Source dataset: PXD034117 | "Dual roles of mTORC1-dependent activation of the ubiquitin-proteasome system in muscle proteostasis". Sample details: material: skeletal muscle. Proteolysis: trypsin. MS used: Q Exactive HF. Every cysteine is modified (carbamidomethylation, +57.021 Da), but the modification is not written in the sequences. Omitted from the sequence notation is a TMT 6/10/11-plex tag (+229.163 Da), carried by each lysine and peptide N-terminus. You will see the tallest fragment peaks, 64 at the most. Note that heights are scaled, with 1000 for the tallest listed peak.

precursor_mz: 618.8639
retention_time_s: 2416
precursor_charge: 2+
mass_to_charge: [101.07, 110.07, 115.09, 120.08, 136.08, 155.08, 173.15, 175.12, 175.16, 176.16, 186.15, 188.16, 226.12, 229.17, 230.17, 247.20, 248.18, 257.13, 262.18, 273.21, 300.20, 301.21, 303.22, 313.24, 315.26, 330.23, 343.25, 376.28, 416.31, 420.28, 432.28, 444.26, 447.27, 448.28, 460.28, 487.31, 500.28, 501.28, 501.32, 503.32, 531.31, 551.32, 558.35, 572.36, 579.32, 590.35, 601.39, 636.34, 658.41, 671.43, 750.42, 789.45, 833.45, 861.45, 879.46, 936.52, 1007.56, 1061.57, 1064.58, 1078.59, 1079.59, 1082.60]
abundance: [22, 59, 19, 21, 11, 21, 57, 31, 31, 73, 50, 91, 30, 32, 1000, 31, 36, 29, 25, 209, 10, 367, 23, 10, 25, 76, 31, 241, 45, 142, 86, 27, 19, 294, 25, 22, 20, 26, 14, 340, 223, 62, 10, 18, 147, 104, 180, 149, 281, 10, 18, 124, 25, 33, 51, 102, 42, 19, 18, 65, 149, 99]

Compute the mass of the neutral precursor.
Result 1235.713 Da; calc: (m/z − 1.00728) × 2.

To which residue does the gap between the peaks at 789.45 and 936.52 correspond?
Gap: 147.07 | Match: phenylalanine (F) | Residue mass: 147.07

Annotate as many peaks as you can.
376.28: y(1) | 601.39: y(3) | 658.41: y(4) | 789.45: y(5) | 936.52: y(6) | 301.21: b(1) | 448.28: b(2) | 579.32: b(3) | 636.34: b(4) | 861.45: b(6) | 487.31: y(2)-NH3 | 273.21: a(1) | 420.28: a(2) | 551.32: a(3) | 833.45: a(6) | 155.08: int GP | 226.12: int PQ | 101.07: imm. Q | 120.08: imm. F | 230.17: cleaved tag

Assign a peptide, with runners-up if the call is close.
AFMGPQK
ID confidence: 0.99